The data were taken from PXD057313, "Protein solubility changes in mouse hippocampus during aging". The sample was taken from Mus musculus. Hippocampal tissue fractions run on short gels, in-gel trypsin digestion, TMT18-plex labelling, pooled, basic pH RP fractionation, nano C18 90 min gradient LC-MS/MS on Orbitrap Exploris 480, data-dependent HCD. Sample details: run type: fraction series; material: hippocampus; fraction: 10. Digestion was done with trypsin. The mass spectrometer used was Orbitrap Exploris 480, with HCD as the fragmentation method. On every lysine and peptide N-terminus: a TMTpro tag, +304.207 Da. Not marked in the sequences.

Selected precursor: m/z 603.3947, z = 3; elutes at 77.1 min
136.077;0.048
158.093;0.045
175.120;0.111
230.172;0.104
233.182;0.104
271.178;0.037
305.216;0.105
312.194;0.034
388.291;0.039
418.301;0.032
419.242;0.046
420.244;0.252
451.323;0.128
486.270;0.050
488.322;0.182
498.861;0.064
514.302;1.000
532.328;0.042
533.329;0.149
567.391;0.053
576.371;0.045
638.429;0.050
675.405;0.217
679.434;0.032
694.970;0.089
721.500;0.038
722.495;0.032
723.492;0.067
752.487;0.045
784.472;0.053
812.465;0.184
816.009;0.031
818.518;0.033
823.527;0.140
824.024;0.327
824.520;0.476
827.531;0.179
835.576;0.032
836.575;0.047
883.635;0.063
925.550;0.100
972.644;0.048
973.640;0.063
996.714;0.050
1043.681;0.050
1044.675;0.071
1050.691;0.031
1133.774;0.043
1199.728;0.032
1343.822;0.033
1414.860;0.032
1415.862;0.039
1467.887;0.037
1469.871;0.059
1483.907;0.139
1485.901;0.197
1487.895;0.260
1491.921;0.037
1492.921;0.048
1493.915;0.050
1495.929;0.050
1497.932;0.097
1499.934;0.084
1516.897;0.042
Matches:
* DIAAHIKK - 99%
Chemical formula: C64[13C]21H145N15[15N]6O20; Calculated mass: 1807.1501 Da; Share of listed intensity explained: 26%; Bonds covered: 6 of 7; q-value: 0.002
Matched peaks: 451.323 = y1, 883.635 = y2, 996.714 = y3, 498.861 = y3 2+, 1133.774 = y4, 567.391 = y4 2+, 638.429 = y6 2+, 694.970 = y7 2+, 420.244 = b1, 533.329 = b2, 675.405 = b4, 812.465 = b5, 925.550 = b6, 679.434 = b7 2+, 576.371 = a3, 784.472 = a5, 305.216 = whole tag